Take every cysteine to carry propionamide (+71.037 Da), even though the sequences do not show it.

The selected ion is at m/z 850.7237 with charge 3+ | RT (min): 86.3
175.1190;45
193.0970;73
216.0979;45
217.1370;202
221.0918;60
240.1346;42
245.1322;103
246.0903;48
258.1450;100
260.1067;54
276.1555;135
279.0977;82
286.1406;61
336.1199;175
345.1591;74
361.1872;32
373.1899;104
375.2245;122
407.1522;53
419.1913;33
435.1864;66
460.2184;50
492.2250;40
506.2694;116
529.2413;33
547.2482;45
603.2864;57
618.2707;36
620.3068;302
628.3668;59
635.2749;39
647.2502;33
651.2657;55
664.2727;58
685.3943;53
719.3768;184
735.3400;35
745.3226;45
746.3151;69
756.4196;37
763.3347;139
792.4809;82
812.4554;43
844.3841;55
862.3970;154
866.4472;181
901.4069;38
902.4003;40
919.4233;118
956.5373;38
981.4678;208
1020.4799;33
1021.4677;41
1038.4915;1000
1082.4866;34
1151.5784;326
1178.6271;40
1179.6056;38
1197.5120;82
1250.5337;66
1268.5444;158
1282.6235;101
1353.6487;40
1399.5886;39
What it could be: {"IMQSSSEVGYDAMLGDFVNMVEK": "near certain"}
Mods: none
Elemental formula: C109H172N26O38S3
Cleavages seen: 19 of 22
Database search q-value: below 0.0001
From protein: 60 kDa heat shock protein, mitochondrial (HSPD1, P31081)
Species: Bos taurus
Neutral mass: 2549.149 Da
Order not fixed by the main ion series: I1-M2, S6-E7, E22-K23
Marked peaks: int(GY-CO) at 193.0970, int(QS) at 216.0979, a2 at 217.1370, int(GY) at 221.0918, b2 at 245.1322, int(NM) at 246.0903, y2-H2O at 258.1450, int(MQ) at 260.1067, y2 at 276.1555, int(YD) at 279.0977, int(EVG) at 286.1406, int(GYD) at 336.1199, int(VNM) at 345.1591, int(FVN) at 361.1872, b3 at 373.1899, y3 at 375.2245, int(GDFV) at 419.1913, int(VGYD) at 435.1864, b4 at 460.2184, int(FVNM) at 492.2250, y4 at 506.2694, b5-H2O at 529.2413, b5 at 547.2482, y5-NH3 at 603.2864, y5 at 620.3068, y6 at 719.3768, a7 at 735.3400, b7-H2O at 745.3226, b7-NH3 at 746.3151, b7 at 763.3347, b8-H2O at 844.3841, b8 at 862.3970, y7 at 866.4472, b9-H2O at 901.4069, b9-NH3 at 902.4003, b9 at 919.4233, y8 at 981.4678, y9-H2O at 1020.4799, y9-NH3 at 1021.4677, y9 at 1038.4915, b10 at 1082.4866, y10 at 1151.5784, b11 at 1197.5120, b12-H2O at 1250.5337, b12 at 1268.5444, y11 at 1282.6235, y12 at 1353.6487, b13 at 1399.5886

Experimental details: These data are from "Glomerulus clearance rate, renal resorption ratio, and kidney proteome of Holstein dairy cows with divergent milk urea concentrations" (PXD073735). The biological material was derived from Bos taurus. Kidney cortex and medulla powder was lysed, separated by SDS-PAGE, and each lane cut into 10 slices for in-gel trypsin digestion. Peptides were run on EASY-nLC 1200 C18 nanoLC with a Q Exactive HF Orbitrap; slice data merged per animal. Sample details: strain: German Holstein; material: kidney cortex and medulla; medium: total mixed ration, 15% crude protein. Proteolytic enzyme: trypsin. Tandem mass spectra were obtained on Q Exactive HF.